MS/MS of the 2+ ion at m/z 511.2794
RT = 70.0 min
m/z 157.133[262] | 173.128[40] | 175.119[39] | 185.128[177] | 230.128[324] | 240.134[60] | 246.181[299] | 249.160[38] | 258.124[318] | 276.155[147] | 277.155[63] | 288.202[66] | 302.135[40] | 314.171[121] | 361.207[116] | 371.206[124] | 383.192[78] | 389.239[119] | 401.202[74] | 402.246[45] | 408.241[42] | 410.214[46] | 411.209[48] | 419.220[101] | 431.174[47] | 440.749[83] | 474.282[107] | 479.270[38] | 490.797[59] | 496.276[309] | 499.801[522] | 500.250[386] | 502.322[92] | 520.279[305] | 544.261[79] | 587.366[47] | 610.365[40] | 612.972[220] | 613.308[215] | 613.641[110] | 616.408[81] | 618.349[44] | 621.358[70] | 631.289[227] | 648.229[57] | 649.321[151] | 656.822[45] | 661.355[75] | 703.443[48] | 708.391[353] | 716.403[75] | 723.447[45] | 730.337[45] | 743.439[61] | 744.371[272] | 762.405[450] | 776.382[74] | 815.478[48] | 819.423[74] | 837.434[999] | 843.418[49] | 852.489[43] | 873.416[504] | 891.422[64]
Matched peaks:
y_2+ +VK	246.181
y_3+ +N(deam)	361.207
y_5+ +IF	621.358
y_6+ +S	708.391
y_7+ +E	837.434
y_7++	419.220
b_2+ +AI	185.128
b_3+ +E	314.171
b_4+ +S	401.202
b_6+ +IF	661.355
b_7+ +N(deam)	776.382
y_7-H2O+	819.423
y_7-H2O++	410.214
b_4-H2O+	383.192
b_5-H2O+	496.276
a_2+	157.133
Proposed peptide: AIESIFN(deam)VK
Certainty: very high
Other candidates: -
Modified residues: deamidation on N7
Precursor error: -4.8 ppm
Observed mass: 1020.544 Da
Residues whose order the peaks leave open: A1-I2, I5-F6, V8-K9

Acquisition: The peptides result from digestion with trypsin. Spectra from LTQ Orbitrap Velos, fragmentation method CID.